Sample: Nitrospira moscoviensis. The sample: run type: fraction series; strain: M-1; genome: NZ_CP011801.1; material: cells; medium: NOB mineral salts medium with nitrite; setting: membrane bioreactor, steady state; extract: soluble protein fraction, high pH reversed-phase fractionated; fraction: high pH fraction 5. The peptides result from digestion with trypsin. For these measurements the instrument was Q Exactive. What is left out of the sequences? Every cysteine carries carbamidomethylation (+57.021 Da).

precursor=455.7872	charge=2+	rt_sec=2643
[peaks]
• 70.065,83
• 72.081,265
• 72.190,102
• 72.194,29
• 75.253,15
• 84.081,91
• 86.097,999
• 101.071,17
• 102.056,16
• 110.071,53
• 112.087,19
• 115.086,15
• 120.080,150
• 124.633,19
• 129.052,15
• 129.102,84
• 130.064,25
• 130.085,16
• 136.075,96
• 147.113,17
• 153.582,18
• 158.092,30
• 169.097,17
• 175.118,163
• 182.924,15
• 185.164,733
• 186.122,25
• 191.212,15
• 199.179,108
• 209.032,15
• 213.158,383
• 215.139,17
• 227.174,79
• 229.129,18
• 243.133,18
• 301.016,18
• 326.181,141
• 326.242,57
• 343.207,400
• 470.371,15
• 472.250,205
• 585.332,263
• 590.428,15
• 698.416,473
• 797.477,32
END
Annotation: 86.097 imm(L/I), 185.164 a2+, 698.416 y6+, 343.207 y3+, 213.158 b2+, 72.081 imm(V), 585.332 y5+, 472.250 y4+, 175.118 y1+, 326.181 y3-NH3+, 199.179 internal-LL-CO, 70.065 imm(P), 227.174 internal-LL, 326.242 b3+, 797.477 y7+, 158.092 y1-NH3+, 112.087 imm(R-NH3), 229.129 y2-NH3+, 243.133 internal-LE, 169.097 internal-PA, 215.139 internal-LE-CO, 102.056 imm(E)
Assignment: LVLLEPAR - almost certain, 99%
Elemental formula: C42H75N11O11; Precursor error: -5.4 ppm; Explained intensity: 84%; Protein match: Penicillin-binding protein 2 (mrdA, A0A0K2G8K4); Location: 58-65; Neutral mass: 909.560 Da; Order taken from the database: P6-A7